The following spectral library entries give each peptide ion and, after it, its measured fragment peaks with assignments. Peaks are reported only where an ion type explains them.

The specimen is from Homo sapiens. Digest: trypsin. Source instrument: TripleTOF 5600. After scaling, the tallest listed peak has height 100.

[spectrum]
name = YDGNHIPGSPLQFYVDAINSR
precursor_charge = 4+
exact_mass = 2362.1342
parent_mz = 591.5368
mz 86.094 intensity 89 <Imm-L/I>
mz 245.123 intensity 22 <y2-NH3>
mz 300.154 intensity 30 <int. DAI>
mz 359.164 intensity 22 <y3-NH3>
mz 376.195 intensity 37 <y3>
mz 489.272 intensity 22 <y4>
mz 560.319 intensity 69 <y5>
mz 587.213 intensity 34 <b5>
mz 640.306 intensity 29 <b12^2>
mz 675.349 intensity 100 <y6>
mz 700.312 intensity 33 <b6>
mz 711.867 intensity 20 <y12^2>
mz 713.835 intensity 33 <b13^2>
mz 923.392 intensity 29 <b9-H2O>
mz 1084.541 intensity 59 <y9>
mz 1151.538 intensity 24 <b11>
Conf.: 0.99

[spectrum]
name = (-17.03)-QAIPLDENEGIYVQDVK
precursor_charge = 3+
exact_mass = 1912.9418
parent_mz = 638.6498
mz 86.098 intensity 27 <Imm-L/I>
mz 136.076 intensity 8 <Imm-Y>
mz 244.095 intensity 10 <int. EN>
mz 246.184 intensity 19 <y2>
mz 268.166 intensity 15 <a3>
mz 296.162 intensity 8 <b3>
mz 326.172 intensity 24 <int. PLD>
mz 361.210 intensity 11 <y3>
mz 472.232 intensity 9 <y4-NH3>
mz 489.275 intensity 22 <y4>
mz 506.223 intensity 14 <int. YVQD>
mz 569.262 intensity 15 <int. PLDEN>
mz 588.335 intensity 38 <y5>
mz 698.299 intensity 16 <int. PLDENE>
mz 751.399 intensity 100 <y6>
mz 752.381 intensity 8 <y13-H2O^2>
mz 809.902 intensity 29 <y14^2>
mz 864.469 intensity 12 <y7>
mz 921.511 intensity 14 <y8>
Conf.: 0.99

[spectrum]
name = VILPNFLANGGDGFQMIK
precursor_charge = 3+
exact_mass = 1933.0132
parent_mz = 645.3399
mz 86.094 intensity 91 <Imm-L/I>
mz 130.084 intensity 30 <y1-NH3>
mz 213.156 intensity 89 <b2>
mz 325.186 intensity 29 <int. LPN>
mz 333.159 intensity 35 <int. GFQ>
mz 359.173 intensity 83 <int. PNF>
mz 391.242 intensity 54 <y3>
mz 472.256 intensity 75 <int. LPNF>
mz 537.339 intensity 43 <b5>
mz 543.290 intensity 39 <int. PNFLA>
mz 666.359 intensity 43 <y5>
mz 684.420 intensity 100 <b6>
mz 723.379 intensity 83 <y6>
mz 795.880 intensity 29 <y15-H2O^2>
mz 838.413 intensity 39 <y7>
mz 895.442 intensity 32 <y8>
mz 952.449 intensity 64 <y9>
mz 1049.483 intensity 32 <y10-NH3>
mz 1120.491 intensity 36 <y11-NH3>
mz 1137.541 intensity 89 <y11>
Conf.: 0.99